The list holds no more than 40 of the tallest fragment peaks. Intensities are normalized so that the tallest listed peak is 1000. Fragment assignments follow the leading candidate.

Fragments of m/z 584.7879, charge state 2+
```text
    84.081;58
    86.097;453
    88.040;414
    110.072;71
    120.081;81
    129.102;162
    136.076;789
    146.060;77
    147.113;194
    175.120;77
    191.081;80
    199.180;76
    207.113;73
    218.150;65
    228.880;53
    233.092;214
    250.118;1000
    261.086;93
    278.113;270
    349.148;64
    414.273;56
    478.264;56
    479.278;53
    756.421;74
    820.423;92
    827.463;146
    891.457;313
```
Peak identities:
mz,ion
147.113,y1 +K
218.150,y2 +A
478.264,y4 +M(ox)L
820.423,y7 +NDI
891.457,y8 +A
278.113,b2 +NY
349.148,b3 +A
129.102,y1-H2O
414.273,y4-CH4SO
756.421,y7-CH4SO
827.463,y8-CH4SO
261.086,b2-NH3
250.118,a2
84.081,immonium K-NH3
86.097,immonium L/I
88.040,immonium D
136.076,immonium Y
Proposed peptide: NYANDIM(ox)LAK, firm
Molecular formula: C50H81N13O17S
Monoisotopic mass: 1167.5594 Da
Share of listed intensity explained: 83%
Backbone bonds with an ion: 5 of 9
Protein: Fructose-1,6-bisphosphate aldolase (CCNA_03360, A0A0H3CBD8)
Organism: Caulobacter vibrioides
Residues the ladder does not order: N1-Y2, N4-I6, M7-L8

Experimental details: Taxon: Caulobacter vibrioides. The sample: strain: NA1000 derivative; material: cells; extract: anti-FLAG co-immunoprecipitation after formaldehyde crosslinking. The digest was prepared with trypsin. Fragmentation was carried out by HCD, with Q Exactive Plus as the instrument.